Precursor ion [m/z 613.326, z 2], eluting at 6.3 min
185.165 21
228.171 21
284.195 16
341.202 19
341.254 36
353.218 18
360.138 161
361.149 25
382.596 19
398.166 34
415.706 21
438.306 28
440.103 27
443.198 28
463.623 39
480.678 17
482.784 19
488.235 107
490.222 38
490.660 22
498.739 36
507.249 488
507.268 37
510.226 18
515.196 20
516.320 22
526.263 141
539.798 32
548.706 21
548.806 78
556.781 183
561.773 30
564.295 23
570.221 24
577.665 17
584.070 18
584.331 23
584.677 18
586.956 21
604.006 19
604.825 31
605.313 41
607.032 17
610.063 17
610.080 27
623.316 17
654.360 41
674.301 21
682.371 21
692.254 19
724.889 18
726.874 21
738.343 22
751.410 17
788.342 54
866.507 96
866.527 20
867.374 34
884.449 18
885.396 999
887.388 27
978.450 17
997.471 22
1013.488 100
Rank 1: IVKPNGEKPDE, firm
Formula: C53H88N14O19 | Theoretical neutral mass: 1224.6350 Da | Matched intensity: 71% | Protein's organism: Mus musculus | Measured neutral mass: 1224.637 Da | Residues whose order the peaks leave open: G6-E7, P9-D10
Matched peaks:
185.165 21 a2
228.171 21 int(VK)
284.195 16 ?
341.202 19 ?
341.254 36 b3
353.218 18 ?
360.138 161 y3
361.149 25 ?
382.596 19 ?
398.166 34 int(PNGE)
415.706 21 ?
438.306 28 b4
440.103 27 ?
443.198 28 y8++
463.623 39 ?
480.678 17 ?
482.784 19 ?
488.235 107 y4
490.222 38 ?
490.660 22 ?
498.739 36 y9-NH3++
507.249 488 y9++
507.268 37 ?
510.226 18 ?
515.196 20 ?
516.320 22 ?
526.263 141 int(PNGEK)
539.798 32 b10++
548.706 21 ?
548.806 78 ?
556.781 183 y10++
561.773 30 ?
564.295 23 ?
570.221 24 ?
577.665 17 ?
584.070 18 ?
584.331 23 ?
584.677 18 ?
586.956 21 ?
604.006 19 ?
604.825 31 ?
605.313 41 ?
607.032 17 ?
610.063 17 ?
610.080 27 ?
623.316 17 int(PNGEKP)
654.360 41 ?
674.301 21 y6
682.371 21 ?
692.254 19 ?
724.889 18 ?
726.874 21 ?
738.343 22 ?
751.410 17 ?
788.342 54 y7
866.507 96 b8
866.527 20 ?
867.374 34 y8-H2O
884.449 18 ?
885.396 999 y8
887.388 27 ?
978.450 17 ?
997.471 22 ?
1013.488 100 y9

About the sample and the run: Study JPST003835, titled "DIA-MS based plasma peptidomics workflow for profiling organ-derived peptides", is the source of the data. Sample source (organism): Mus musculus. The sample: material: pancreas; extract: endogenous peptide extract. The samples were not digested with a protease. Spectra from timsTOF HT.